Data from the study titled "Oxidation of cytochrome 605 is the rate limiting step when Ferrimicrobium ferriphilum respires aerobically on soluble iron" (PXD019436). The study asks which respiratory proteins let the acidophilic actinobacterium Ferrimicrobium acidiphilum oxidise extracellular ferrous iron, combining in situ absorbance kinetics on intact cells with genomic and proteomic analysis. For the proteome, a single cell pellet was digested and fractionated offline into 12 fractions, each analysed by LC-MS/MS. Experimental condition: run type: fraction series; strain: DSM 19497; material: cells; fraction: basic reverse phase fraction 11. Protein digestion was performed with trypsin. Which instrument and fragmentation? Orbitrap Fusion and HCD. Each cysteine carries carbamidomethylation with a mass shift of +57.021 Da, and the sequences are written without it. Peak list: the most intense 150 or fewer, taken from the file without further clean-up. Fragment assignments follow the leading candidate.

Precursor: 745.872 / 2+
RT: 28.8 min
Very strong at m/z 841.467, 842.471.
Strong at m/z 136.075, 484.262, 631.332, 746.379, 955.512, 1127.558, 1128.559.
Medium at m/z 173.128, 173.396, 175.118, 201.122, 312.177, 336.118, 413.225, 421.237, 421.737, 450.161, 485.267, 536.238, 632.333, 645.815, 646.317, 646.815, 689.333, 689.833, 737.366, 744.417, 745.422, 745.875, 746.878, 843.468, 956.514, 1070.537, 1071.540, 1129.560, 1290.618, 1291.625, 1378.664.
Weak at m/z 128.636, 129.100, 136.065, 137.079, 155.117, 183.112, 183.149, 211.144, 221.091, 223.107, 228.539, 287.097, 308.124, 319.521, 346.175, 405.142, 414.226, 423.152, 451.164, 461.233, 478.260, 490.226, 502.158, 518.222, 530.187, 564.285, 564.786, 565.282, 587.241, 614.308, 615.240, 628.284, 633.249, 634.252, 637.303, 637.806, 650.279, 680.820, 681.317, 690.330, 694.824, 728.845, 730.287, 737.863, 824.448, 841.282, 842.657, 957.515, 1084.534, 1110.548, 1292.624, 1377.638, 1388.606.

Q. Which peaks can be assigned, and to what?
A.
ion	m/z
y(1)	175.118
y(2)	312.177
y(3)	413.225
y(4)	484.262
y(5)	631.332
y(7)	841.467
y(7)++	421.237
y(8)	955.512
y(8)++	478.260
y(9)	1070.537
y(10)	1127.558
y(10)++	564.285
y(11)	1290.618
y(11)++	645.815
y(12)	1377.638
y(12)++	689.333
b(2)	201.122
b(5)	536.238
b(6)	650.279
y(5)-NH3	614.308
y(7)-NH3	824.448
y(11)-NH3++	637.303
y(12)-NH3++	680.820
b(2)-H2O	183.112
b(3)-H2O	346.175
b(5)-H2O	518.222
b(6)-NH3	633.249
a(2)	173.128
p-NH3++	737.366
p++	745.875
internal-PI-CO	183.149
internal-PI	211.144
internal-YG	221.091
internal-GDN	287.097
internal-SYG	308.124
internal-YGD	336.118
internal-SYGD	423.152
internal-YGDN	450.161
imm. Y	136.075
imm. Y isotope	137.079
y(3) isotope	414.226
y(7)++ isotope	421.737
internal-YGDN isotope	451.164
y(4) isotope	485.267
y(10)++ isotope	564.786
y(5) isotope	632.333
b(6)-NH3 isotope	634.252
y(11)++ isotope	646.317
y(11)++ 2nd isotope	646.815
y(12)-NH3++ isotope	681.317
y(12)++ isotope	689.833
y(12)++ 2nd isotope	690.330
p-NH3++ isotope	737.863
y(7) isotope	842.471
y(7) 2nd isotope	843.468
y(8) isotope	956.514
y(8) 2nd isotope	957.515
y(9) isotope	1071.540
y(10) isotope	1128.559
y(10) 2nd isotope	1129.560
y(11) isotope	1291.625
y(11) 2nd isotope	1292.624

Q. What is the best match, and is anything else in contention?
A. LSYGDNPIFATHR [99%]